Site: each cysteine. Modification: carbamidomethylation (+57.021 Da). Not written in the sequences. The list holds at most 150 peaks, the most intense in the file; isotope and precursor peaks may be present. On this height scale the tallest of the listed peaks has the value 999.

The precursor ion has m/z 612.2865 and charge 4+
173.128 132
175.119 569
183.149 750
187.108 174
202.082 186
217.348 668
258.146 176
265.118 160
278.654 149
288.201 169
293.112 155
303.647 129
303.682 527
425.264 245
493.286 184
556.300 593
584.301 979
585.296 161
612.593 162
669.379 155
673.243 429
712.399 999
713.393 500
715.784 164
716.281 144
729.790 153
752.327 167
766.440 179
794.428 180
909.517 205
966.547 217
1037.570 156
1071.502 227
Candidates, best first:
1. VRPACPIYEECGGCQIMHLR: probable
Modifications: only the fixed ones; From protein: Uncharacterized RNA methyltransferase SMU_1779c (SMU_1779c, Q8DSK3); Location: 69-88; Organism: Streptococcus mutans; Precursor neutral mass: 2445.117 Da; Stretches of unproven order: V1-C5, P6-I7, Y8-C11, G12-Q15
Fragment annotation: 175.119 = y1, 278.654 = y4^2, 288.201 = y2, 425.264 = y3, 556.300 = y4, 584.301 = b5, 669.379 = y5, 766.440 = a7, 794.428 = b7, 1071.502 = y9

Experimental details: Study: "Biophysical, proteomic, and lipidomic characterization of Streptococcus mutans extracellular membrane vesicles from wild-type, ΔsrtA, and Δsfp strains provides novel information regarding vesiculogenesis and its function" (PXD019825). Taxon: Streptococcus mutans serotype C. The sample: material: cytoplasmic membrane; medium: Terleckyj defined medium; genotype: wild type. enzyme=trypsin. Recorded on Q Exactive HF.